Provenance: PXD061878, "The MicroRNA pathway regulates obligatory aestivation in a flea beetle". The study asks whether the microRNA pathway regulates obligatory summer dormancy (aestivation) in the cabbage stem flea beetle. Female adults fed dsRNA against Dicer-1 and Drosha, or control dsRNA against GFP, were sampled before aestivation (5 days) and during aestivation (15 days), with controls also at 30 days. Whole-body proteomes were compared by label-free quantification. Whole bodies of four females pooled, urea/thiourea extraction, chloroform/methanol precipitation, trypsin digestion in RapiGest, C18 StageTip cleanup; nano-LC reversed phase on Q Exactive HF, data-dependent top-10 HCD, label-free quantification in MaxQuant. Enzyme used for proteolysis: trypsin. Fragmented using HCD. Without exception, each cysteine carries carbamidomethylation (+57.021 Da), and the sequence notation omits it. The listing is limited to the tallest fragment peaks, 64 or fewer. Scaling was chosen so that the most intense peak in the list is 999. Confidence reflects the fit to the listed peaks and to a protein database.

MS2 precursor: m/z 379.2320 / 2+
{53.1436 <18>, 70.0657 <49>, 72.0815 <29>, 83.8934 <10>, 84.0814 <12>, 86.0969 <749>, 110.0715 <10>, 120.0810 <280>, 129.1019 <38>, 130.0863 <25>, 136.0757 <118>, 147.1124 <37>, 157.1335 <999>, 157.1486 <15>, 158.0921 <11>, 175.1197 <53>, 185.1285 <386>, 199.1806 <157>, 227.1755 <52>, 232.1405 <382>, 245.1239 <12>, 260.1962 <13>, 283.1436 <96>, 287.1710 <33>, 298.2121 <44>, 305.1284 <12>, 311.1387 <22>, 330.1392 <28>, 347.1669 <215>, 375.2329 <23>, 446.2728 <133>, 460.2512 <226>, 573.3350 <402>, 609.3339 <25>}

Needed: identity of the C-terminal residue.
It is arginine (R).

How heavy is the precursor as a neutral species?
It is 756.449 Da, since (m/z − 1.00728) × 2 gives that value.

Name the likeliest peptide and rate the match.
{"AILIDGR": 0.98}

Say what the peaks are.
86.10: immonium L/I
157.13: a2
158.09: y1-NH3
175.12: y1
185.13: b2
199.18: internal-IL-CO
227.18: internal-IL
232.14: y2
287.17: y5++
298.21: b3
330.14: y3-NH3
347.17: y3
460.25: y4
573.34: y5

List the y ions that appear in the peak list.
y1, y2, y3, y4 and y5.

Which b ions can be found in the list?
b2 and b3.